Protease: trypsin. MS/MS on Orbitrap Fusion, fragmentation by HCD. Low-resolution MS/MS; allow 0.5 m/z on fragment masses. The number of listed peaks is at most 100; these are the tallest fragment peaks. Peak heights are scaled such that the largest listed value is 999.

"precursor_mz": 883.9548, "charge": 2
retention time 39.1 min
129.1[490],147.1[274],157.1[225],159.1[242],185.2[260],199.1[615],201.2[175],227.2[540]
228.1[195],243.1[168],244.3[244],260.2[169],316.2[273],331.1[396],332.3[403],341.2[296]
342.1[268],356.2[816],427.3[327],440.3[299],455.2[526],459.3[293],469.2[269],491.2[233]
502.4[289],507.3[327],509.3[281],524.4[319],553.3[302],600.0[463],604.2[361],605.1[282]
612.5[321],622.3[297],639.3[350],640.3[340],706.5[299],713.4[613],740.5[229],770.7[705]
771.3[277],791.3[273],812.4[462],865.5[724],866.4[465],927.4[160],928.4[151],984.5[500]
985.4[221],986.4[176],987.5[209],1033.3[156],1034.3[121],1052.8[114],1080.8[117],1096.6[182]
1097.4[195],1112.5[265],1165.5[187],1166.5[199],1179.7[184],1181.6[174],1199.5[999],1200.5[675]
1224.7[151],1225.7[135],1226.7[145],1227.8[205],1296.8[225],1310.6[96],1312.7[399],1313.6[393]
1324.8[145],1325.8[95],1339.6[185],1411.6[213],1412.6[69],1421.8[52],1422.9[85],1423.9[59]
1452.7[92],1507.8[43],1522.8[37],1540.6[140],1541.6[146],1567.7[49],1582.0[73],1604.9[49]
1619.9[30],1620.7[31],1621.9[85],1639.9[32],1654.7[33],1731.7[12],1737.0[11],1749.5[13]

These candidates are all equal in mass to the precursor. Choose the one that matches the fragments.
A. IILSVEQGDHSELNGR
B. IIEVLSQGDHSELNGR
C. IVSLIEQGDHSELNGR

Option B, IIEVLSQGDHSELNGR.

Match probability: 0.99
Labelled peaks: 157.1 is y1-H2O | 199.1 is a2 | 227.2 is b2 | 356.2 is b3 | 427.3 is a4 | 455.2 is b4 | 459.3 is y4 | 706.5 is y13 2+ | 770.7 is y14 2+ | 812.4 is y7 | 927.4 is y8 | 984.5 is y9 | 985.4 is y9 isotope | 1112.5 is y10 | 1179.7 is b11 | 1181.6 is y11-H2O | 1199.5 is y11 | 1200.5 is y11 isotope | 1312.7 is y12 | 1313.6 is y12 isotope | 1411.6 is y13 | 1412.6 is y13 isotope | 1421.8 is b13 | 1507.8 is a14 | 1522.8 is y14-H2O | 1540.6 is y14 | 1541.6 is y14 isotope